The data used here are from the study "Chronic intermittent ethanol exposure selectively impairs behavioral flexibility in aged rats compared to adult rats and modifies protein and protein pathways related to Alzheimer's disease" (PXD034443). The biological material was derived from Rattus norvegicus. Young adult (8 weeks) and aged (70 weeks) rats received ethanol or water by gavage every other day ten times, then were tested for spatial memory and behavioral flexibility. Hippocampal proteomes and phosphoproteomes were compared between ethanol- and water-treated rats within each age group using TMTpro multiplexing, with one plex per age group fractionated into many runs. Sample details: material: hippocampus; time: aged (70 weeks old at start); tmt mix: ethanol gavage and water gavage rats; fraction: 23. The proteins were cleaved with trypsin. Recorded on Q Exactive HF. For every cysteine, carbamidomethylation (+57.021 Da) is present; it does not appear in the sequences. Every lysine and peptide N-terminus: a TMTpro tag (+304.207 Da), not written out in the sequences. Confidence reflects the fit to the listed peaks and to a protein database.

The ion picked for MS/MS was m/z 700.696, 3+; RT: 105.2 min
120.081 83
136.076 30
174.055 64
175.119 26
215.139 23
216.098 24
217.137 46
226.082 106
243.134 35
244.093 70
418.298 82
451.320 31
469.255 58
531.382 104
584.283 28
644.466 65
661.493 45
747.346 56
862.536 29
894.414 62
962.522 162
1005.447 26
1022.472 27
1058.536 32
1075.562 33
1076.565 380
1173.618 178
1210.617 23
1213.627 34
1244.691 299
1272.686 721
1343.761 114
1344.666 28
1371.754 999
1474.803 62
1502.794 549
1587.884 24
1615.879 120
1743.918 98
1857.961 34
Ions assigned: 175.119 = y1 +R, 469.255 = y3 +FF, 584.283 = y4 +D, 747.346 = y5 +Y, 894.414 = y6 +F, 1022.472 = y7 +Q, 418.298 = b1 +I, 531.382 = b2 +I, 644.466 = b3 +L, 862.536 = b4 +W(+31.99), 1005.447 = y7-NH3, 120.081 = imm(F), 136.076 = imm(Y)
Peptide call: IILW(+31.99)SEQFYDFFR (confidence 0.40); or anything else (confidence 0.60)
Neutral mass: 2099.066 Da